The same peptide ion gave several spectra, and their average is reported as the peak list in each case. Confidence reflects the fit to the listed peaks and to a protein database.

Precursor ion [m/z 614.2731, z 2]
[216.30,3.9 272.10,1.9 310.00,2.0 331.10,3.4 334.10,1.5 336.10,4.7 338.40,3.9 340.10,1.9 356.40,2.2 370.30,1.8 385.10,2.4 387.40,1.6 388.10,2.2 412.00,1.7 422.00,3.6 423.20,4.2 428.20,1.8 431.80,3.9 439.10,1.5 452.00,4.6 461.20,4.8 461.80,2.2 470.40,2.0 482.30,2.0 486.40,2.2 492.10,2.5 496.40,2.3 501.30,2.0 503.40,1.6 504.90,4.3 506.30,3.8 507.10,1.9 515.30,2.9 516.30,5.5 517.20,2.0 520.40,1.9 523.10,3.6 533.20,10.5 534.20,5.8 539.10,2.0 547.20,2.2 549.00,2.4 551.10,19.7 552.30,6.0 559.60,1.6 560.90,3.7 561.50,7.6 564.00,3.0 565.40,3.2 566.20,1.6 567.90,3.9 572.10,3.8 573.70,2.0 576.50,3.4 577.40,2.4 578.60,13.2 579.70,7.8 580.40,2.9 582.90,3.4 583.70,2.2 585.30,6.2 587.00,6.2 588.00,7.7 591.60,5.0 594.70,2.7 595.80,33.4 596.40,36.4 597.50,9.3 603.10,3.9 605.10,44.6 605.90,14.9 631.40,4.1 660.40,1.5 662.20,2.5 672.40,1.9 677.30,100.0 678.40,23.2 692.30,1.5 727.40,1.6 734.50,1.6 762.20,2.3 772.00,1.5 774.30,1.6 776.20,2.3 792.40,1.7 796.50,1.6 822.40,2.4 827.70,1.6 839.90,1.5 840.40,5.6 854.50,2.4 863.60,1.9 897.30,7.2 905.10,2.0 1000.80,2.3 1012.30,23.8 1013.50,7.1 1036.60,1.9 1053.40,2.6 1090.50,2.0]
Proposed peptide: SQDGYPQNYR
Conf.: 99%
Backbone bonds with an ion: 6 of 9
Residues whose order the peaks leave open: S1-Q2, P6-Q7, N8-Y9
Matched peaks:
677.30  y5
605.10  p-H2O++
1012.30  y8
678.40  y5 M+1
551.10  b5
533.20  b5-H2O
897.30  y7
840.40  y6
452.00  y3
331.10  b3
1053.40  b9
776.20  b7
388.10  b4

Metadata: Taxon: Schizosaccharomyces pombe. Tandem mass spectra were obtained by CID. Fragment tolerance: 0.5 m/z.